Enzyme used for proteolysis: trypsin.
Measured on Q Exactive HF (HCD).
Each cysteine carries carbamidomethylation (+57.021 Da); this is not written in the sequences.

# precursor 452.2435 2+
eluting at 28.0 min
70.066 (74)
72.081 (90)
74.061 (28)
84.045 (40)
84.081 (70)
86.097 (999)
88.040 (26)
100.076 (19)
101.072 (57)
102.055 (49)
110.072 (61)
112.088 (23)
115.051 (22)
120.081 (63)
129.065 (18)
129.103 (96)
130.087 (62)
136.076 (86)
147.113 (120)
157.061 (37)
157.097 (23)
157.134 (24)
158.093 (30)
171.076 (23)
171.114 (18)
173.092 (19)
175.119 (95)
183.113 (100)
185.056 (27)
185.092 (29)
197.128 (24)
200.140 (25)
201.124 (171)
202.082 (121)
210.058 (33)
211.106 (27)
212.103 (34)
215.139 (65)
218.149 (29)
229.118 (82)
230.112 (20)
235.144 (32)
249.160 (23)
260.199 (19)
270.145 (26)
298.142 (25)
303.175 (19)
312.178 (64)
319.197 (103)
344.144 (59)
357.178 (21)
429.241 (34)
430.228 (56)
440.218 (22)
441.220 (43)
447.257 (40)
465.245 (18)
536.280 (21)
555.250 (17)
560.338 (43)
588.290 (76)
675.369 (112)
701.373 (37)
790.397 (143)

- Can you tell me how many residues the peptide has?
  Peptide length = 8 residues.

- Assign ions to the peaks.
  immonium L/I 86.097, a2 201.124, y7 790.397, y1 147.113, y6 675.369, y3 319.197, y1-H2O 129.103, b2 229.118, immonium K-NH3 84.081, y1-NH3 130.087, b3 344.144, immonium Q 101.072, y4-NH3 430.228, y5 560.338, immonium Q-NH3 84.045, y4 447.257, y4-H2O 429.241, internal QT-H2O 212.103, y2 218.149, immonium T 74.061, b2-H2O 211.106, immonium D 88.040, y2-H2O 200.140, internal DIQ 357.178, internal QT 230.112, internal TA 173.092

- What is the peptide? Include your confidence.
  * LDDIQTAK, probability 0.99